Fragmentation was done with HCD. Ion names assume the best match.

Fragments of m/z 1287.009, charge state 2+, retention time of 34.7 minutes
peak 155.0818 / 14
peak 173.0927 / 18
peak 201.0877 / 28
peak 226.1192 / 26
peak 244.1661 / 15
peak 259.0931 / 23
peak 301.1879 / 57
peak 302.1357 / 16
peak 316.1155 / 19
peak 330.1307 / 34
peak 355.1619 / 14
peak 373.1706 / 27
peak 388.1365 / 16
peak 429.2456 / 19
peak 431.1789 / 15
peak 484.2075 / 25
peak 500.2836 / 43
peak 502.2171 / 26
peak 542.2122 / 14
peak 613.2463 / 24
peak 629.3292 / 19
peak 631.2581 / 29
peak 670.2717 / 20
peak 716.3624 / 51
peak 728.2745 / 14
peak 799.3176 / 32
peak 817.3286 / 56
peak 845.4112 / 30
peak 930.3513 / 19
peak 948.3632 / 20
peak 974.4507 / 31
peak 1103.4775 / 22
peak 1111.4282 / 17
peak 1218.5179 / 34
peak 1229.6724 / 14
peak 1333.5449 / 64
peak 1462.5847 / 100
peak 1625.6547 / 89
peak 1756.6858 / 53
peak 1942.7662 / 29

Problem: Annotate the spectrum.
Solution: 244.1661 -> y2 +PK | 301.1879 -> y3 +G | 429.2456 -> y4 +Q | 500.2836 -> y5 +A | 629.3292 -> y6 +E | 716.3624 -> y7 +S | 845.4112 -> y8 +E | 974.4507 -> y9 +E | 1103.4775 -> y10 +E | 1218.5179 -> y11 +D | 1333.5449 -> y12 +D | 1462.5847 -> y13 +E | 1625.6547 -> y14 +Y | 1756.6858 -> y15 +M | 1942.7662 -> y17 +GE | 173.0927 -> b2 +AT | 373.1706 -> b4 +AE | 502.2171 -> b5 +E | 631.2581 -> b6 +E | 817.3286 -> b8 +GE | 948.3632 -> b9 +M | 1111.4282 -> b10 +Y | 155.0818 -> b2-H2O | 226.1192 -> b3-H2O | 355.1619 -> b4-H2O | 484.2075 -> b5-H2O | 613.2463 -> b6-H2O | 670.2717 -> b7-H2O | 799.3176 -> b8-H2O | 930.3513 -> b9-H2O | 201.0877 -> internal-AE | 259.0931 -> internal-EE | 302.1357 -> internal-TAE | 316.1155 -> internal-EEG | 330.1307 -> internal-AEE | 388.1365 -> internal-EEE | 431.1789 -> internal-TAEE

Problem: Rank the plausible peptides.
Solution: ATAEEEGEMYEDDEEESEAQGPK [99%]

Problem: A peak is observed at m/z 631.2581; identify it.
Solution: The identity of the m/z 631.2581 peak is b6: the first 6 residues (ATAEEE), charge 1+.

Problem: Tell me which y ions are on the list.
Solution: y2, y3, y4, y5, y6, y7, y8, y9, y10, y11, y12, y13, y14, y15 and y17.

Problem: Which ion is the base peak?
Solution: The signal at m/z 1462.5847 is annotated y13: the last 13 residues (EDDEEESEAQGPK), charge 1+.

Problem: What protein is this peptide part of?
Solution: Tubulin beta-3 chain (TUBB3, Q13509), residues 428 to 450.